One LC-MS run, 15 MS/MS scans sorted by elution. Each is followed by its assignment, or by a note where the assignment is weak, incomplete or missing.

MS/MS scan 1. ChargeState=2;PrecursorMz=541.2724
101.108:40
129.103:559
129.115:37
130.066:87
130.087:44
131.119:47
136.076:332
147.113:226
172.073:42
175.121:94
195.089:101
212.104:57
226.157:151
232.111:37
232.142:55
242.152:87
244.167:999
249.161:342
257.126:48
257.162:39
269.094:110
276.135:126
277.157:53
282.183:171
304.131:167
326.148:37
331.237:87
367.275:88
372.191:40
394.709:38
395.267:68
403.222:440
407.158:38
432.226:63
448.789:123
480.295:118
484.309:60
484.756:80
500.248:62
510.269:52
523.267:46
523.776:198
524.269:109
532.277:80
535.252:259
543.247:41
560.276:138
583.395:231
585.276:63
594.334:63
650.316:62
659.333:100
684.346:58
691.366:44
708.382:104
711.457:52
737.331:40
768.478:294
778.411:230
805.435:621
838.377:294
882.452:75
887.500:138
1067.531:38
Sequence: TW[+15.9949]KQYDPK (75%); alternatively other (25%)
What each peak is: y1 147.113, y2 244.167, y5 650.316, y6 778.411, b2 304.131, b3 432.226, b6 838.377, y1-H2O 129.103, y1-NH3 130.087, y2-H2O 226.157, a2 276.135, int(QYD) 407.158, int(KQYD) 535.252, Imm-K 101.108, Imm-Y 136.076

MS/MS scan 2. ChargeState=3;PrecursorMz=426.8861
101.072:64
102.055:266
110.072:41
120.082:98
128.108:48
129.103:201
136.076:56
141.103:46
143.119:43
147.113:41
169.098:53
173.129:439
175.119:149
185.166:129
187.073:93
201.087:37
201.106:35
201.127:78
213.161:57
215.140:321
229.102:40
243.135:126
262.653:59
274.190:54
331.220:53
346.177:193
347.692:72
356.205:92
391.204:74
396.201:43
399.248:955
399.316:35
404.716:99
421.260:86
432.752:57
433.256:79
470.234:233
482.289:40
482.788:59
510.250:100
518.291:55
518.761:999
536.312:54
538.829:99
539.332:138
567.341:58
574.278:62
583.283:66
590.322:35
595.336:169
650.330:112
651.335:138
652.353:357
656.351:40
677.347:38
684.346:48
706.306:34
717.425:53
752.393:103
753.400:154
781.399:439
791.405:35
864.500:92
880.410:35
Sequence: LEPMNPHERR (99%)
Intensity explained: 35%
Bond coverage: 7 of 9
What each peak is: y1 175.119, y2 331.220, y5^2+ 347.692, y6^2+ 404.716, y7^2+ 470.234, y8^2+ 518.761, y8^3+ 346.177, y9^2+ 583.283, b2 243.135, y5-NH3 677.347, y6-NH3^2+ 396.201, y8-NH3^2+ 510.250, y9-H2O^2+ 574.278, a2 215.140, int(PMNPHE) 706.306, Imm-E 102.055, Imm-H 110.072

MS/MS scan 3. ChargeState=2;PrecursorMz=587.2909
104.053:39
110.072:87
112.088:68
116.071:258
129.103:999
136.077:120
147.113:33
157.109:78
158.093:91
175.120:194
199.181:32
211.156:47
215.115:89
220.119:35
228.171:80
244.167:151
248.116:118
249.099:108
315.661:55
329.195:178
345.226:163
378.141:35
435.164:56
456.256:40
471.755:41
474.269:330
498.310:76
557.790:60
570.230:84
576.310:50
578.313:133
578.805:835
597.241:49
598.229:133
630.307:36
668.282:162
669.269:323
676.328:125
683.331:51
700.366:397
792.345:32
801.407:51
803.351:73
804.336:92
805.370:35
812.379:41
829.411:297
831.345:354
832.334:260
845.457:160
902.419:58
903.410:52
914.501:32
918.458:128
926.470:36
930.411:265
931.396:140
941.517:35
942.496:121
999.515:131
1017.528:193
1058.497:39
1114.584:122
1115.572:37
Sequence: no peptide assigned

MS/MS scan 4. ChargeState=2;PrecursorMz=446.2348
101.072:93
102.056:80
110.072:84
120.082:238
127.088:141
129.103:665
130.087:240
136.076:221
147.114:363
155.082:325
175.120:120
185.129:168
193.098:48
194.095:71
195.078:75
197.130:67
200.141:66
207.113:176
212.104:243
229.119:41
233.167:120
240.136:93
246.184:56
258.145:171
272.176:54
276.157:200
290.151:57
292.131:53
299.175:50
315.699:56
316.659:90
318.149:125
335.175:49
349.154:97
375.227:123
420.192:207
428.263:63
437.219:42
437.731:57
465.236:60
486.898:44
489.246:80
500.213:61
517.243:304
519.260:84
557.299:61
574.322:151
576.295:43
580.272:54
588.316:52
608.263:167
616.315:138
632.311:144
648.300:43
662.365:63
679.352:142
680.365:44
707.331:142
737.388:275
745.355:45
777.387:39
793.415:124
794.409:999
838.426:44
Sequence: PGYQAVEK (99%)
Intensity explained: 63%
Bond coverage: 6 of 7
What each peak is: y1 147.114, y2 276.157, y3 375.227, y5 574.322, y6 737.388, y7 794.409, b2 155.082, b3 318.149, b5 517.243, b6 616.315, b7 745.355, y1-H2O 129.103, y1-NH3 130.087, y2-H2O 258.145, y5-NH3 557.299, y7-NH3 777.387, b5-NH3 500.213, a2 127.088, a3 290.151, a5 489.246, a6 588.316, int(VE) 229.119, int(YQ) 292.131, int(QAV) 299.175, int(GYQ) 349.154, int(GYQA) 420.192, Imm-Q 101.072, Imm-E 102.056, Imm-Y 136.076

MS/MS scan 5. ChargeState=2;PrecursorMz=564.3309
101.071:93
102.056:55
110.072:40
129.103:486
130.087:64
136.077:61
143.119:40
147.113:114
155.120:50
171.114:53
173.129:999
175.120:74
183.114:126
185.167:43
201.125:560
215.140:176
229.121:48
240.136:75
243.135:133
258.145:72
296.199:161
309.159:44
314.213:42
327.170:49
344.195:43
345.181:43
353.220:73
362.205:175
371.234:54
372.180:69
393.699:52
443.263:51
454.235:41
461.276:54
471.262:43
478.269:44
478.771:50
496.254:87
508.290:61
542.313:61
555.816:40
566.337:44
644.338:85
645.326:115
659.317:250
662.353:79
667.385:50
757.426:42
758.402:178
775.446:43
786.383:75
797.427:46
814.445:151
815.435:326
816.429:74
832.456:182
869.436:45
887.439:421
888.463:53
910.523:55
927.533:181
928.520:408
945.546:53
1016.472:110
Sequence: TVLGLS[-18.0106]NVSQK (40%); alternatively T[-18.0106]VLGLSNVSQK (10%); alternatively other (50%)
What each peak is, assuming the first: y1 147.113, y3 362.205, y4 461.276, y6 644.338, y7 757.426, y8 814.445, y9 927.533, b2 201.125, b3 314.213, b4 371.234, b7 667.385, y1-H2O 129.103, y1-NH3 130.087, y2-NH3 258.145, y3-H2O 344.195, y3-NH3 345.181, y4-H2O 443.263, y8-NH3 797.427, y9-NH3 910.523, b2-H2O 183.114, b3-H2O 296.199, b4-H2O 353.220, a2 173.129, prec-NH3^2+ 555.816, int(LG-CO) 143.119, int(LG) 171.114, int(GLS[-18.0106]) 240.136, Imm-Q 101.071

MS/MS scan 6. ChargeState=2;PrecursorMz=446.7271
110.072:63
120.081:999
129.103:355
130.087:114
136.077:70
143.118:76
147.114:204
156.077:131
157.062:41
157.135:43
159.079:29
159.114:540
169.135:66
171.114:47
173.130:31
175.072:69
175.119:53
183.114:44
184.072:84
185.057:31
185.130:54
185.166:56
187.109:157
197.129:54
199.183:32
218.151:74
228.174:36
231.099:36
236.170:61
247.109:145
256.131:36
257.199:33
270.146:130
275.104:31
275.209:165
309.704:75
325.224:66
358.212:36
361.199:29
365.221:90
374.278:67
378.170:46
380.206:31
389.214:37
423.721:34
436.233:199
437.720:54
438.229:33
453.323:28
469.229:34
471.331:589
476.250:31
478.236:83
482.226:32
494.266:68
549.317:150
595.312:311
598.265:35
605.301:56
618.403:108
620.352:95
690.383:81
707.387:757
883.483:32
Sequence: DS[-18.0106]LTEFAK (45%); alternatively D[-18.0106]SLTEFAK (15%); alternatively other (40%)
What each peak is, assuming the first: y1 147.114, y2 218.151, y3 365.221, y4 494.266, y5 595.312, y7^2+ 389.214, b2 185.057, y1-H2O 129.103, y1-NH3 130.087, y4-H2O 476.250, y6-H2O 690.383, y7-H2O^2+ 380.206, a2 157.062, a3 270.146, prec-H2O^2+ 437.720, int(TEF) 378.170, Imm-F 120.081

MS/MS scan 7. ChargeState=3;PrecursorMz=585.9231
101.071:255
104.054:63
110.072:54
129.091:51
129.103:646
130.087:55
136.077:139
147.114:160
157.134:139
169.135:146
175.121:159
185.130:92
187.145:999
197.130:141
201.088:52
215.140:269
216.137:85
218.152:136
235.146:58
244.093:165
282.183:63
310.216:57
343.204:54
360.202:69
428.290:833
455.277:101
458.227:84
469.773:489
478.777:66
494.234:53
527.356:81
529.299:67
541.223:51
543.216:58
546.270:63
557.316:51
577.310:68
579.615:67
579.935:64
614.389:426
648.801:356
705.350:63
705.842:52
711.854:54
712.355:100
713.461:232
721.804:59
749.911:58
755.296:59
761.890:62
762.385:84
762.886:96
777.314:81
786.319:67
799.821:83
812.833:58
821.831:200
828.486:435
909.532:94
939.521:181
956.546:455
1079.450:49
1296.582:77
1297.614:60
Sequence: LAELEDATEAEADANR and a potassium ion in place of a proton (+37.956 Da), position not fixed by the fragments (40%); alternatively other (60%)
What each peak is: y1 175.121, y3 360.202, y5 546.270, y10^2+ 543.216, y13^2+ 721.804, y14^2+ 786.319, y15^2+ 821.831, b2 185.130, y14-H2O^2+ 777.314, y15-H2O^2+ 812.833, a2 157.134

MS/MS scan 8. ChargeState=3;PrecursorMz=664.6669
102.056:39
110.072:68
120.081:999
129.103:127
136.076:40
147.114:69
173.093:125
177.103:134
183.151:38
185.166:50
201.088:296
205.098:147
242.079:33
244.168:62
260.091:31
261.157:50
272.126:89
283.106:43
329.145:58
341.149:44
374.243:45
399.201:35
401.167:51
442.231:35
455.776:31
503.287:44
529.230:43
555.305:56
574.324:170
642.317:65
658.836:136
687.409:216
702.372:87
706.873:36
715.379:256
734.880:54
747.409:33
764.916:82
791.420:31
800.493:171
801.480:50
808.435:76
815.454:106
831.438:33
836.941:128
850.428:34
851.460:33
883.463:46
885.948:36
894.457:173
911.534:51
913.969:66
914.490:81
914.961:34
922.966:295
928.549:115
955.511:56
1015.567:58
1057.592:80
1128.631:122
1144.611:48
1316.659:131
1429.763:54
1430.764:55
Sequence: FGN[+0.9840]GSVLGDETVLFRHDK (99%)
Intensity explained: 58%
Bond coverage: 14 of 17
What each peak is: y1 147.114, y3 399.201, y4 555.305, y5 702.372, y6 815.454, y8 1015.567, y9 1144.611, y11 1316.659, y11^2+ 658.836, y12 1429.763, y12^2+ 715.379, y13^2+ 764.916, y14^2+ 808.435, y15^2+ 836.941, y16^2+ 894.457, y17^2+ 922.966, b2 205.098, y1-H2O 129.103, y12-NH3^2+ 706.873, y16-NH3^2+ 885.948, y17-H2O^2+ 913.969, a2 177.103, int(N[+0.9840]GS-H2O) 242.079, int(N[+0.9840]GS) 260.091, Imm-E 102.056, Imm-H 110.072, Imm-F 120.081, y12 iso1 1430.764

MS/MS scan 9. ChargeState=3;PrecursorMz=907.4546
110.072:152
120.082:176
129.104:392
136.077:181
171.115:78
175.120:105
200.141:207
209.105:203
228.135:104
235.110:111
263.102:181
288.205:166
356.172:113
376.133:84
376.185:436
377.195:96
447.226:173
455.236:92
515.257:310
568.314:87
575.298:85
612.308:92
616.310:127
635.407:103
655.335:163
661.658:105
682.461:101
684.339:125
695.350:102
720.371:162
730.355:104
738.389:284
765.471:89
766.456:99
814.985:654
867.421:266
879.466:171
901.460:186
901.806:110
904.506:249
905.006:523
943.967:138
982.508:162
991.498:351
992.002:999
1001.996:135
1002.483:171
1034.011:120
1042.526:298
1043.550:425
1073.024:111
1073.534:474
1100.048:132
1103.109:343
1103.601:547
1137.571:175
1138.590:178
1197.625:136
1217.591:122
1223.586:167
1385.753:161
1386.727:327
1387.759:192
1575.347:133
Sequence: DFLAKYPSYQ[+0.9840]VALDQLHNTPENR (75%); alternatively DFLAKYPSYQVALDQLHNTPENR selected as M+1 (15%)
What each peak is, assuming the first: y1 175.120, y4 515.257, y5 616.310, y6 730.355, y7 867.421, y10 1223.586, y17^2+ 992.002, y18^2+ 1073.534, y19^2+ 1137.571, b2 263.102, b3 376.185, b4 447.226, b6 738.389, y12-H2O^2+ 695.350, b6-H2O 720.371, b12-NH3^2+ 684.339, a2 235.110, prec-H2O^3+ 901.460, Imm-H 110.072, Imm-F 120.082, Imm-Y 136.077

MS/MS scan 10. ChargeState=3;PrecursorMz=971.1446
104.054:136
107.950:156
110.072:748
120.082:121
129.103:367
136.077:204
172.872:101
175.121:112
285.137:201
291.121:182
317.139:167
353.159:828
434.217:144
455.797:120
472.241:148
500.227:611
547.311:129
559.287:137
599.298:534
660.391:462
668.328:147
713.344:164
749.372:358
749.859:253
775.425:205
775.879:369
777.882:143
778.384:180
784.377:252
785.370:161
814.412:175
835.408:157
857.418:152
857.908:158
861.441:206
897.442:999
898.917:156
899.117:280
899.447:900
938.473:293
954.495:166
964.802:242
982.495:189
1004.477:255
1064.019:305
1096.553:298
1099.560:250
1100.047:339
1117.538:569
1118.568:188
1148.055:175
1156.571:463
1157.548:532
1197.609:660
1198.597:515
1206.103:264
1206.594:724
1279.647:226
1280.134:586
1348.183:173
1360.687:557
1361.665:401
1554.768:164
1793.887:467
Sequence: NTHFVNAYGLPAAGHYTSAYDLAVMAR selected as M+1 (99%)
Intensity explained: 74%
Bond coverage: 19 of 26
What each peak is: y1 175.121, y5 547.311, y6 660.391, y7 775.425, y8 938.473, y10 1096.553, y11 1197.609, y12 1360.687, y13^2+ 749.372, y14 1554.768, y14^2+ 777.882, y17 1793.887, y17^2+ 897.442, y19^2+ 982.495, y20^2+ 1064.019, y21^2+ 1099.560, y22^2+ 1156.571, y23^2+ 1206.103, y24^2+ 1279.647, y25^2+ 1348.183, y25^3+ 899.117, b3 353.159, b4 500.227, b5 599.298, b6 713.344, b7 784.377, b9 1004.477, b10 1117.538, b10^2+ 559.287, b15^2+ 775.879, b16^2+ 857.418, y22-NH3^2+ 1148.055, b17-H2O^2+ 898.917, b17-NH3^2+ 899.447, prec-H2O^3+ 964.802, int(HF) 285.137, int(PAAGH) 434.217, Imm-M 104.054, Imm-H 110.072, Imm-F 120.082, Imm-Y 136.077, y14^2+ iso1 778.384, y23^2+ iso1 1206.594

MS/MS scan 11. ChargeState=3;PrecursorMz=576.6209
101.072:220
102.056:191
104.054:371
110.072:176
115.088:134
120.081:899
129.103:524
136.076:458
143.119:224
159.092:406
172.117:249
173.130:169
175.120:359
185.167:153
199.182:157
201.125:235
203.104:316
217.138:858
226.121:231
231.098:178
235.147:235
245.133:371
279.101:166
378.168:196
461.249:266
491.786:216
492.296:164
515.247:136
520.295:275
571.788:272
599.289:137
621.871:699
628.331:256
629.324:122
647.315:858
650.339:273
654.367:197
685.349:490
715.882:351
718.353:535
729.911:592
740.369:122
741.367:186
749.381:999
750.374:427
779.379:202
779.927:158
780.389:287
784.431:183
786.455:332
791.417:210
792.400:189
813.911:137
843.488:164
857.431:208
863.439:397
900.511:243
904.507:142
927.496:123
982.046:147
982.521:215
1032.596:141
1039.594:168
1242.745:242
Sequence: unknown

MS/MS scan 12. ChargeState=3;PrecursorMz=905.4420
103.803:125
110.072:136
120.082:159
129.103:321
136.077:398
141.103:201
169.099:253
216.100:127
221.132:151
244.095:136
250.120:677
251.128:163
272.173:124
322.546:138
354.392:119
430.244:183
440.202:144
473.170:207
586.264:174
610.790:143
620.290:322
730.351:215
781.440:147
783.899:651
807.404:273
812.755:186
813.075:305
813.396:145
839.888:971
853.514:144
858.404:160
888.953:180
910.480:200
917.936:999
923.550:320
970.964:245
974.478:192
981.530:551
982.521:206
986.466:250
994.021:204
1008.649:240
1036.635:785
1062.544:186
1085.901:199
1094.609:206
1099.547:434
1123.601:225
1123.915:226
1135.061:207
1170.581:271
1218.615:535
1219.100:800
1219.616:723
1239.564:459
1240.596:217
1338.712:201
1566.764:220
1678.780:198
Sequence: none found

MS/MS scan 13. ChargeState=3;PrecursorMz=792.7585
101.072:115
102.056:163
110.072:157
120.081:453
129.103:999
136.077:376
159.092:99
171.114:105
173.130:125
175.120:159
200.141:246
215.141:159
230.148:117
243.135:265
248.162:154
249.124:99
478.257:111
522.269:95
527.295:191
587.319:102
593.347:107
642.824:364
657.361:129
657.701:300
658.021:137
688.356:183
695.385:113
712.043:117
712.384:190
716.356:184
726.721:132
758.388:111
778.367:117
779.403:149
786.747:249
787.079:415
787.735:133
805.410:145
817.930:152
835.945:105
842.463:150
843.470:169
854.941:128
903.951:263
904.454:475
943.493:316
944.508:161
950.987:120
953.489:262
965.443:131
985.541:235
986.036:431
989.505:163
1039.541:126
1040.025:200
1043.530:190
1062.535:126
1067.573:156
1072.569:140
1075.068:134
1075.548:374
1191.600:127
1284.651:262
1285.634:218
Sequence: SRPSVPAFTKIEQDIETEVTK selected as M+1 (55%); alternatively SRPSVPAFTKIEQ[+0.9840]DIETEVTK (10%); alternatively other (35%)
What each peak is, assuming the first: y2 248.162, y9 1062.535, b5 527.295, b7 695.385, b8 842.463, b9 943.493, b12^2+ 657.361, y1-H2O 129.103, y2-H2O 230.148, y6-H2O 688.356, b13-H2O^2+ 712.384, prec-NH3^3+ 786.747, Imm-Q 101.072, Imm-E 102.056, Imm-F 120.081, prec-NH3^3+ iso1 787.079, b8 iso1 843.470

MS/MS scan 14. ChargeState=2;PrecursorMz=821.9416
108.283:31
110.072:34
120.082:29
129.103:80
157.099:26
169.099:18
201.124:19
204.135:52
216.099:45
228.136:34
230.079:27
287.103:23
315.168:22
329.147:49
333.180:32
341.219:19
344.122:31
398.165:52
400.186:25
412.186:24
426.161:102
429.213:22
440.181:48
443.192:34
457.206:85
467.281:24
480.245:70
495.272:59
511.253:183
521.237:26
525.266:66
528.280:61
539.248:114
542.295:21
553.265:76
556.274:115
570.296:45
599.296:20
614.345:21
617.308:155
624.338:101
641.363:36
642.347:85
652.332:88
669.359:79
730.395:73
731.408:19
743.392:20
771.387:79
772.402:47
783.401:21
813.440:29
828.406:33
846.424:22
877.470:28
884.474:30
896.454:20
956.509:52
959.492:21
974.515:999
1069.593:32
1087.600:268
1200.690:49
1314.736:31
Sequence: VGGDNLLPFLHFEGK (99%)
Intensity explained: 74%
Bond coverage: 12 of 14
What each peak is: y2 204.135, y3 333.180, y4 480.245, y5 617.308, y6 730.395, y7 877.470, y8 974.515, y9 1087.600, y10 1200.690, y11 1314.736, y14^2+ 772.402, b2 157.099, b4 329.147, b5 443.192, b6 556.274, b7 669.359, y3-H2O 315.168, y5-H2O 599.296, y8-H2O 956.509, y9-H2O 1069.593, b5-NH3 426.161, b6-NH3 539.248, b7-NH3 652.332, b9-NH3 896.454, a2 129.103, a6 528.280, a7 641.363, int(NL) 228.136, int(DN) 230.079, int(GDN) 287.103, int(NLL) 341.219, int(GGDN) 344.122, int(GDNL) 400.186, int(PFLH) 495.272, int(PFLHF) 642.347, int(PFLHFE) 771.387, Imm-H 110.072, Imm-F 120.082

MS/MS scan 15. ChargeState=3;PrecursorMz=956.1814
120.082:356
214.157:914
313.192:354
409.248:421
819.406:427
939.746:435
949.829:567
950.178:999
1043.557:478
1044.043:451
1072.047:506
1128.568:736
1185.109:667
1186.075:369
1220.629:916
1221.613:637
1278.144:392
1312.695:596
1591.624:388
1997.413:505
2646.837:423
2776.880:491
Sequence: QIALAIDTAATELYRDGIYNLAGEGVK selected as M+1 (60%); alternatively other (40%)
What each peak is: y21^2+ 1128.568, y22^2+ 1185.109, y23^2+ 1220.629, y25^2+ 1312.695, b3 313.192, b4-NH3 409.248, a2 214.157

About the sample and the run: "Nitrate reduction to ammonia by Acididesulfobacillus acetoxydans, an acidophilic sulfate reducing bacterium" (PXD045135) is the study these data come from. The sample material stems from Acididesulfobacillus acetoxydans. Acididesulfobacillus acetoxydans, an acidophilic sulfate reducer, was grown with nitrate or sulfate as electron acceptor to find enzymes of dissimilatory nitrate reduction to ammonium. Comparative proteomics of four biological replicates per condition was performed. The sample: strain: DSM 29876; material: cells; medium: anoxic basal medium with glycerol and yeast extract; time: mid-exponential phase; treatment: nitrate as electron acceptor (20 mM nitrate). Proteins were digested with trypsin. Mass spectrometer Orbitrap Exploris 480, fragmentation HCD.